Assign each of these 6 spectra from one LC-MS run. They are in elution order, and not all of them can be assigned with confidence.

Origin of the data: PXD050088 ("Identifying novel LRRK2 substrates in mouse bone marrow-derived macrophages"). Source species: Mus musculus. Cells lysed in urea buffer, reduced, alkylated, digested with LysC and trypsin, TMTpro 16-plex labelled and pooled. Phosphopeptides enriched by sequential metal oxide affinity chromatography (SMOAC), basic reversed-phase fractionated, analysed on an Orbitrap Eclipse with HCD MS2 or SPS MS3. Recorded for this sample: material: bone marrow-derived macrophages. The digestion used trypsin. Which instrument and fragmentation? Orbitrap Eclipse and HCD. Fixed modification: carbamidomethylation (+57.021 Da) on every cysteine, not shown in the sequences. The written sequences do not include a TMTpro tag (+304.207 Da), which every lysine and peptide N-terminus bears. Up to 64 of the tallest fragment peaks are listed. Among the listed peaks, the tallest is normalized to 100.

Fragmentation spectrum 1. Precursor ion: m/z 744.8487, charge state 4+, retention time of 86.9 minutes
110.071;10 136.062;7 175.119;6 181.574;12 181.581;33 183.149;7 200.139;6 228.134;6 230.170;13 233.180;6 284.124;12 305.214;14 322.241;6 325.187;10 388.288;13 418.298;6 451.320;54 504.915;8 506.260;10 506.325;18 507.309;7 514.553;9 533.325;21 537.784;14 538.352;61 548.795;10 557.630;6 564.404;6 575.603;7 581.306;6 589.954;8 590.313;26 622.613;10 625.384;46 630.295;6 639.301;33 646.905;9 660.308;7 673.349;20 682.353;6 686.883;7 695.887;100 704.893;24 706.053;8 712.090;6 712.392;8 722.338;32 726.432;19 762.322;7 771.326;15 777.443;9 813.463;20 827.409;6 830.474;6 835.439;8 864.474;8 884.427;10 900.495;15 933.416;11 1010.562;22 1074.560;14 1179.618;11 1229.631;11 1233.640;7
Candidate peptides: {"LDHS(+79.97)RSNT(+79.97)PS(+79.97)PLNLSSTSSK": 0.60, "LDHSRS(+79.97)NT(+79.97)PS(+79.97)PLNLSSTSSK": 0.35}
The doubt is over which residue is modified.
Assignments, assuming the first:
110.071;10[Imm-H] 136.062;7[unassigned] 175.119;6[unassigned] 181.574;12[unassigned] 181.581;33[unassigned] 183.149;7[unassigned] 200.139;6[unassigned] 228.134;6[unassigned] 230.170;13[unassigned] 233.180;6[unassigned] 284.124;12[unassigned] 305.214;14[intact tag] 322.241;6[unassigned] 325.187;10[int PLN] 388.288;13[unassigned] 418.298;6[b1] 451.320;54[y1] 504.915;8[unassigned] 506.260;10[unassigned] 506.325;18[unassigned] 507.309;7[unassigned] 514.553;9[unassigned] 533.325;21[b2] 537.784;14[unassigned] 538.352;61[y2] 548.795;10[b7-H3PO4^2] 557.630;6[unassigned] 564.404;6[unassigned] 575.603;7[unassigned] 581.306;6[unassigned] 589.954;8[unassigned] 590.313;26[unassigned] 622.613;10[unassigned] 625.384;46[y3] 630.295;6[unassigned] 639.301;33[b8-H3PO4^2] 646.905;9[unassigned] 660.308;7[unassigned] 673.349;20[unassigned] 682.353;6[unassigned] 686.883;7[unassigned] 695.887;100[unassigned] 704.893;24[unassigned] 706.053;8[unassigned] 712.090;6[unassigned] 712.392;8[unassigned] 722.338;32[unassigned] 726.432;19[y4] 762.322;7[unassigned] 771.326;15[b10-H3PO4^2] 777.443;9[unassigned] 813.463;20[y5] 827.409;6[unassigned] 830.474;6[unassigned] 835.439;8[unassigned] 864.474;8[unassigned] 884.427;10[unassigned] 900.495;15[y6] 933.416;11[b13-H3PO4^2] 1010.562;22[unassigned] 1074.560;14[unassigned] 1179.618;11[unassigned] 1229.631;11[unassigned] 1233.640;7[unassigned]

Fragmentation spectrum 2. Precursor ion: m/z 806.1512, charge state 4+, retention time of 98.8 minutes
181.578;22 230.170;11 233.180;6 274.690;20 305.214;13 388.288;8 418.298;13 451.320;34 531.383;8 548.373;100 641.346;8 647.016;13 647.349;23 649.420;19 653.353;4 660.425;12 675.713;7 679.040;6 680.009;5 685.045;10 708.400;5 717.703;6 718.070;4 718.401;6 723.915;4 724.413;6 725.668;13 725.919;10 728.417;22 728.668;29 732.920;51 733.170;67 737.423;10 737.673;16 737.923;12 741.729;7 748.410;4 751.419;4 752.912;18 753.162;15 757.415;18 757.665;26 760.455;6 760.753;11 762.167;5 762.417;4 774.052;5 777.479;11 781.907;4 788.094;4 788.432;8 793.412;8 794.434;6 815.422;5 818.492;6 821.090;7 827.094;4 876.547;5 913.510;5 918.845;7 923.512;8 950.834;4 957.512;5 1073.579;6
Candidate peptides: {"LLEGTGS(+79.97)EVS(+79.97)S(+79.97)TRRGGTLVQTPK": 0.20, "LLEGTGS(+79.97)EVSS(+79.97)TRRGGT(+79.97)LVQTPK": 0.10, "LLEGTGS(+79.97)EVSS(+79.97)T(+79.97)RRGGTLVQTPK": 0.10, "LLEGTGS(+79.97)EVS(+79.97)STRRGGT(+79.97)LVQTPK": 0.10}
The doubt is over which residue is modified.
Assignments, assuming the first:
181.578;22[unassigned] 230.170;11[unassigned] 233.180;6[unassigned] 274.690;20[y2^2] 305.214;13[intact tag] 388.288;8[unassigned] 418.298;13[b1] 451.320;34[y1] 531.383;8[b2] 548.373;100[y2] 641.346;8[unassigned] 647.016;13[unassigned] 647.349;23[unassigned] 649.420;19[y3] 653.353;4[unassigned] 660.425;12[b3] 675.713;7[unassigned] 679.040;6[unassigned] 680.009;5[unassigned] 685.045;10[unassigned] 708.400;5[unassigned] 717.703;6[unassigned] 718.070;4[unassigned] 718.401;6[unassigned] 723.915;4[unassigned] 724.413;6[unassigned] 725.668;13[unassigned] 725.919;10[unassigned] 728.417;22[unassigned] 728.668;29[unassigned] 732.920;51[unassigned] 733.170;67[unassigned] 737.423;10[unassigned] 737.673;16[unassigned] 737.923;12[unassigned] 741.729;7[unassigned] 748.410;4[unassigned] 751.419;4[unassigned] 752.912;18[unassigned] 753.162;15[unassigned] 757.415;18[unassigned] 757.665;26[unassigned] 760.455;6[y4-NH3] 760.753;11[unassigned] 762.167;5[unassigned] 762.417;4[unassigned] 774.052;5[unassigned] 777.479;11[y4] 781.907;4[unassigned] 788.094;4[unassigned] 788.432;8[unassigned] 793.412;8[unassigned] 794.434;6[unassigned] 815.422;5[unassigned] 818.492;6[b5] 821.090;7[unassigned] 827.094;4[unassigned] 876.547;5[y5] 913.510;5[unassigned] 918.845;7[unassigned] 923.512;8[unassigned] 950.834;4[unassigned] 957.512;5[unassigned] 1073.579;6[b8-H3PO4]

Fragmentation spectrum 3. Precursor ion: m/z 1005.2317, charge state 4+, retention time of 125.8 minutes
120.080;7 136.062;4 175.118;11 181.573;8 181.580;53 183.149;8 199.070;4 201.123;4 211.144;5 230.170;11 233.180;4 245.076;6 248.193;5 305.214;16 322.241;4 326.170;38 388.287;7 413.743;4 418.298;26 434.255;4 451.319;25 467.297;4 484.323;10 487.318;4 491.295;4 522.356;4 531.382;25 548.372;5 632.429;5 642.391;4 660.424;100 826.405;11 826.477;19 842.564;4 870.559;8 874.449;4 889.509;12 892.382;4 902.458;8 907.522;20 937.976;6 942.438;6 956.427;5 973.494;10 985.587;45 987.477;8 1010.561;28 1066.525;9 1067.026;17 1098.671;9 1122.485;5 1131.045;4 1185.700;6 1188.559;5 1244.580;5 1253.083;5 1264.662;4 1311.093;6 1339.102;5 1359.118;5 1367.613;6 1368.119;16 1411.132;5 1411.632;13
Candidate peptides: {"LLEPLDLSGGDEDEGEAAGGPRGDNAS(+79.97)PSPSGTPLVR via the M+1 peak": 0.95}
Assignments:
120.080;7[unassigned] 136.062;4[unassigned] 175.118;11[y1] 181.573;8[unassigned] 181.580;53[unassigned] 183.149;8[int PL-CO] 199.070;4[unassigned] 201.123;4[int LS] 211.144;5[int PL] 230.170;11[unassigned] 233.180;4[unassigned] 245.076;6[int DE] 248.193;5[unassigned] 305.214;16[intact tag] 322.241;4[unassigned] 326.170;38[int PLD] 388.287;7[unassigned] 413.743;4[y8^2] 418.298;26[b1] 434.255;4[unassigned] 451.319;25[unassigned] 467.297;4[y4-NH3] 484.323;10[y4] 487.318;4[unassigned] 491.295;4[unassigned] 522.356;4[unassigned] 531.382;25[b2] 548.372;5[unassigned] 632.429;5[a3] 642.391;4[y6] 660.424;100[b3] 826.405;11[unassigned] 826.477;19[y8] 842.564;4[a5] 870.559;8[b5] 874.449;4[unassigned] 889.509;12[unassigned] 892.382;4[unassigned] 902.458;8[y19-H3PO4^2] 907.522;20[unassigned] 937.976;6[y20-H3PO4^2] 942.438;6[y19-H2O^2] 956.427;5[unassigned] 973.494;10[y21-H3PO4^2] 985.587;45[b6] 987.477;8[unassigned] 1010.561;28[y10] 1066.525;9[y23-H3PO4^2] 1067.026;17[y23-H3PO4^2 13C] 1098.671;9[b7] 1122.485;5[unassigned] 1131.045;4[y24-H3PO4^2] 1185.700;6[b8] 1188.559;5[y25-H3PO4^2] 1244.580;5[unassigned] 1253.083;5[y26-H3PO4^2] 1264.662;4[y13-H3PO4] 1311.093;6[unassigned] 1339.102;5[y28-H3PO4^2] 1359.118;5[unassigned] 1367.613;6[y29-H3PO4^2] 1368.119;16[y29-H3PO4^2 13C] 1411.132;5[y30-H3PO4^2] 1411.632;13[y30-H3PO4^2 13C]

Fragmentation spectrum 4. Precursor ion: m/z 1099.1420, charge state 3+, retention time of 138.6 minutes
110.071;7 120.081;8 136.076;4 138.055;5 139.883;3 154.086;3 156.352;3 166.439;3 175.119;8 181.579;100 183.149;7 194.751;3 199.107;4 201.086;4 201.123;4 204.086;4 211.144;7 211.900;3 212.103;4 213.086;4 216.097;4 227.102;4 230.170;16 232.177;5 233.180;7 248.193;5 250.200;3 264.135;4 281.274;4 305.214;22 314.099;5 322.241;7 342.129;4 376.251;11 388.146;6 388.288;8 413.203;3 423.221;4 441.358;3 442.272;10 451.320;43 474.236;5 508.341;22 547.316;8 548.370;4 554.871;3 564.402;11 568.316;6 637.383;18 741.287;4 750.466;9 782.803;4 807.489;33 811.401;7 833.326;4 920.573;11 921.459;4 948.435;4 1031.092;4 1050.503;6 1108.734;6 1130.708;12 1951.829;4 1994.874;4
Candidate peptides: {"HGS(+79.97)GADSDY(+79.97)ENTQS(+79.97)GDPLLGLEGK": 0.20, "HGS(+79.97)GADS(+79.97)DY(+79.97)ENTQSGDPLLGLEGK": 0.20, "HGS(+79.97)GADSDY(+79.97)ENT(+79.97)QSGDPLLGLEGK": 0.10, "HGS(+79.97)GADS(+79.97)DYENTQS(+79.97)GDPLLGLEGK": 0.10}
The doubt is over which residue is modified.
Assignments, assuming the first:
110.071;7[Imm-H] 120.081;8[unassigned] 136.076;4[Imm-Y] 138.055;5[unassigned] 139.883;3[unassigned] 154.086;3[unassigned] 156.352;3[unassigned] 166.439;3[unassigned] 175.119;8[unassigned] 181.579;100[unassigned] 183.149;7[unassigned] 194.751;3[unassigned] 199.107;4[unassigned] 201.086;4[unassigned] 201.123;4[unassigned] 204.086;4[unassigned] 211.144;7[unassigned] 211.900;3[unassigned] 212.103;4[unassigned] 213.086;4[unassigned] 216.097;4[unassigned] 227.102;4[unassigned] 230.170;16[unassigned] 232.177;5[unassigned] 233.180;7[unassigned] 248.193;5[unassigned] 250.200;3[unassigned] 264.135;4[unassigned] 281.274;4[unassigned] 305.214;22[intact tag] 314.099;5[unassigned] 322.241;7[unassigned] 342.129;4[unassigned] 376.251;11[unassigned] 388.146;6[unassigned] 388.288;8[unassigned] 413.203;3[unassigned] 423.221;4[unassigned] 441.358;3[unassigned] 442.272;10[b1] 451.320;43[y1] 474.236;5[unassigned] 508.341;22[y2] 547.316;8[unassigned] 548.370;4[unassigned] 554.871;3[unassigned] 564.402;11[unassigned] 568.316;6[b3-H3PO4] 637.383;18[y3] 741.287;4[unassigned] 750.466;9[y4] 782.803;4[unassigned] 807.489;33[y5] 811.401;7[b6-H3PO4] 833.326;4[unassigned] 920.573;11[y6] 921.459;4[unassigned] 948.435;4[unassigned] 1031.092;4[unassigned] 1050.503;6[unassigned] 1108.734;6[unassigned] 1130.708;12[y8] 1951.829;4[unassigned] 1994.874;4[unassigned]

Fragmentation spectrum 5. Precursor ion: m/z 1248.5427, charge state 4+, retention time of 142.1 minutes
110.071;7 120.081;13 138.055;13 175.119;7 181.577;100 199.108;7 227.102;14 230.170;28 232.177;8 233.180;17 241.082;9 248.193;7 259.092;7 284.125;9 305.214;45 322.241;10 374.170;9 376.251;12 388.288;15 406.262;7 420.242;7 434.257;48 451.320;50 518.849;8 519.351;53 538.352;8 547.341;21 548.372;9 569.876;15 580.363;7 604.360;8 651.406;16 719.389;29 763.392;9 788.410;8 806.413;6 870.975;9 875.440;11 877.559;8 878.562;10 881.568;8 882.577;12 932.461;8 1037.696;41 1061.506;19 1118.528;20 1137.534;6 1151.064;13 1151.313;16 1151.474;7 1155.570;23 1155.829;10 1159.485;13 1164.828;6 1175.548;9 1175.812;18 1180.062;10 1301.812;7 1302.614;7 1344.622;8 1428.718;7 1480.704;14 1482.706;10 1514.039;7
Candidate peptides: {"ELGDSS(+79.97)GEGPEFVEEEEEVALRS(+79.97)DS(+79.97)EGS(+79.97)DYTPGKK": 0.70, "ELGDS(+79.97)SGEGPEFVEEEEEVALRS(+79.97)DS(+79.97)EGS(+79.97)DYTPGKK": 0.15}
The doubt is over which residue is modified.
Assignments, assuming the first:
110.071;7[unassigned] 120.081;13[Imm-F] 138.055;13[unassigned] 175.119;7[unassigned] 181.577;100[unassigned] 199.108;7[int TP] 227.102;14[int PE] 230.170;28[unassigned] 232.177;8[unassigned] 233.180;17[unassigned] 241.082;9[int EE-H2O] 248.193;7[unassigned] 259.092;7[int EE] 284.125;9[int EGP] 305.214;45[intact tag] 322.241;10[unassigned] 374.170;9[int PEF] 376.251;12[unassigned] 388.288;15[unassigned] 406.262;7[a1] 420.242;7[unassigned] 434.257;48[b1] 451.320;50[y1] 518.849;8[unassigned] 519.351;53[y4^2] 538.352;8[unassigned] 547.341;21[b2] 548.372;9[unassigned] 569.876;15[y5^2] 580.363;7[unassigned] 604.360;8[b3] 651.406;16[y6^2] 719.389;29[b4] 763.392;9[unassigned] 788.410;8[b5-H2O] 806.413;6[b5] 870.975;9[unassigned] 875.440;11[b6-H3PO4] 877.559;8[unassigned] 878.562;10[unassigned] 881.568;8[unassigned] 882.577;12[unassigned] 932.461;8[b7-H3PO4] 1037.696;41[y4] 1061.506;19[b8-H3PO4] 1118.528;20[b9-H3PO4] 1137.534;6[unassigned] 1151.064;13[unassigned] 1151.313;16[unassigned] 1151.474;7[unassigned] 1155.570;23[unassigned] 1155.829;10[unassigned] 1159.485;13[b8] 1164.828;6[unassigned] 1175.548;9[unassigned] 1175.812;18[unassigned] 1180.062;10[unassigned] 1301.812;7[y6] 1302.614;7[unassigned] 1344.622;8[b11-H3PO4] 1428.718;7[unassigned] 1480.704;14[unassigned] 1482.706;10[unassigned] 1514.039;7[unassigned]

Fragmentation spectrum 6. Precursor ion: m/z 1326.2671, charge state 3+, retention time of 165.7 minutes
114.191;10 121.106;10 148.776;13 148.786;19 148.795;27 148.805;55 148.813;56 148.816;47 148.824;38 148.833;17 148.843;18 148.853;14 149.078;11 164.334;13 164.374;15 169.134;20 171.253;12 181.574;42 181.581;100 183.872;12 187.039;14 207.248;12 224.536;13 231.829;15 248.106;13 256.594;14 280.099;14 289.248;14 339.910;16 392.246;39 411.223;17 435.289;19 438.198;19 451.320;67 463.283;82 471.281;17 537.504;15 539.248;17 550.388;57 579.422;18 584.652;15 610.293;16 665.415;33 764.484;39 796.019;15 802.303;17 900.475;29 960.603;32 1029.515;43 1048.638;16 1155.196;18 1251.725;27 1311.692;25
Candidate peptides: {"SAPPAGDEPLAET(+79.97)ES(+79.97)ES(+79.97)EAELAGFSPVVDVK": 0.25, "SAPPAGDEPLAETES(+79.97)ES(+79.97)EAELAGFS(+79.97)PVVDVK": 0.25, "SAPPAGDEPLAET(+79.97)ESES(+79.97)EAELAGFS(+79.97)PVVDVK": 0.15, "SAPPAGDEPLAET(+79.97)ES(+79.97)ESEAELAGFS(+79.97)PVVDVK": 0.15}
The doubt is over which residue is modified.
Assignments, assuming the first:
114.191;10[unassigned] 121.106;10[unassigned] 148.776;13[unassigned] 148.786;19[unassigned] 148.795;27[unassigned] 148.805;55[unassigned] 148.813;56[unassigned] 148.816;47[unassigned] 148.824;38[unassigned] 148.833;17[unassigned] 148.843;18[unassigned] 148.853;14[unassigned] 149.078;11[unassigned] 164.334;13[unassigned] 164.374;15[unassigned] 169.134;20[unassigned] 171.253;12[unassigned] 181.574;42[unassigned] 181.581;100[unassigned] 183.872;12[unassigned] 187.039;14[unassigned] 207.248;12[unassigned] 224.536;13[unassigned] 231.829;15[unassigned] 248.106;13[unassigned] 256.594;14[unassigned] 280.099;14[unassigned] 289.248;14[unassigned] 339.910;16[unassigned] 392.246;39[b1] 411.223;17[int EPLA] 435.289;19[a2] 438.198;19[int PPAGD] 451.320;67[y1] 463.283;82[b2] 471.281;17[unassigned] 537.504;15[unassigned] 539.248;17[unassigned] 550.388;57[y2] 579.422;18[unassigned] 584.652;15[unassigned] 610.293;16[unassigned] 665.415;33[y3] 764.484;39[y4] 796.019;15[unassigned] 802.303;17[unassigned] 900.475;29[b7] 960.603;32[y6] 1029.515;43[b8] 1048.638;16[unassigned] 1155.196;18[unassigned] 1251.725;27[y9] 1311.692;25[unassigned]